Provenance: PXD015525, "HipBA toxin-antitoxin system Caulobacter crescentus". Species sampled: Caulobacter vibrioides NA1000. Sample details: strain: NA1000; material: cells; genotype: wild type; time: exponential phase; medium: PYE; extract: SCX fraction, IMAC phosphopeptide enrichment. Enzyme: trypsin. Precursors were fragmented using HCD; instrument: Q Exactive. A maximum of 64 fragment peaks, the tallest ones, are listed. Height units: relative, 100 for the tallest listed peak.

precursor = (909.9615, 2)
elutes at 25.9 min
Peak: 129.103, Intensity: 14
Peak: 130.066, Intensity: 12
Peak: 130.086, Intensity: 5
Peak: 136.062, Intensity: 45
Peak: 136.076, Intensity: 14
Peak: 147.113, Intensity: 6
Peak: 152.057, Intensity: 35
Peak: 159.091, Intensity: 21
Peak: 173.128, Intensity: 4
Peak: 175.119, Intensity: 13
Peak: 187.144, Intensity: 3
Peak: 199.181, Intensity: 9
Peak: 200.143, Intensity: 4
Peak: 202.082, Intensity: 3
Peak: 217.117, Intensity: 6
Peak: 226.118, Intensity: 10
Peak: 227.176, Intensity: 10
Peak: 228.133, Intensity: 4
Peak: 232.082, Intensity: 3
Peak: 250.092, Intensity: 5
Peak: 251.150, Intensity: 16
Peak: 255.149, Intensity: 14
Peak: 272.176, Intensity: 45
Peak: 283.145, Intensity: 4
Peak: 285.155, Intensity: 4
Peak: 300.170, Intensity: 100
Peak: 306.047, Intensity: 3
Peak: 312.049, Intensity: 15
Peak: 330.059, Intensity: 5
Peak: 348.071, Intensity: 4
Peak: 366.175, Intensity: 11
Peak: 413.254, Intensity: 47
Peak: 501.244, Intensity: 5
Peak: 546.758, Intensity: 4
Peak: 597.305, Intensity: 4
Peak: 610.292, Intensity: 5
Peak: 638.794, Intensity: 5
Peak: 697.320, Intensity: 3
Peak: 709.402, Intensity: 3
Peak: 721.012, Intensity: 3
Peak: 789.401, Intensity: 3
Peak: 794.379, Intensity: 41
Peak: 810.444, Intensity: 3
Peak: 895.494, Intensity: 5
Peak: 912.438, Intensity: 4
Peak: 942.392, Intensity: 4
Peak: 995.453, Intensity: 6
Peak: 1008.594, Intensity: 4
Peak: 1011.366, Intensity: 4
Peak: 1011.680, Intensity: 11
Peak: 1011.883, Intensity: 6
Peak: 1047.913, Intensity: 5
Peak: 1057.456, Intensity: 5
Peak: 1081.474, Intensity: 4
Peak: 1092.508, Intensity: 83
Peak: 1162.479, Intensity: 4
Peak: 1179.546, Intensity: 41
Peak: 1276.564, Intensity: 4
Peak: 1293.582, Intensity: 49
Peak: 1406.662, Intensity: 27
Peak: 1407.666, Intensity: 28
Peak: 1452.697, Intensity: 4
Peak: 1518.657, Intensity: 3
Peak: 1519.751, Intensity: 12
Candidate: WLIINSPSNPSGGAYSR 99%
Mods: none
Calculated monoisotopic mass: 1817.9060 Da
Error: +1.3 ppm
Bond coverage: 10 of 16
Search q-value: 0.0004
Labelled peaks: 175.12 y1, 610.29 y6, 697.32 y7, 794.38 y8, 995.45 y10, 1092.51 y11, 546.76 y11++, 1179.55 y12, 1293.58 y13, 1406.66 y14, 1519.75 y15, 300.17 b2, 413.25 b3, 1276.56 y13-NH3, 709.40 b6-H2O, 272.18 a2, 199.18 int(LI-CO), 202.08 int(NS), 227.18 int(LI), 228.13 int(IN), 136.08 imm. Y, 159.09 imm. W, 1407.67 y14 isotope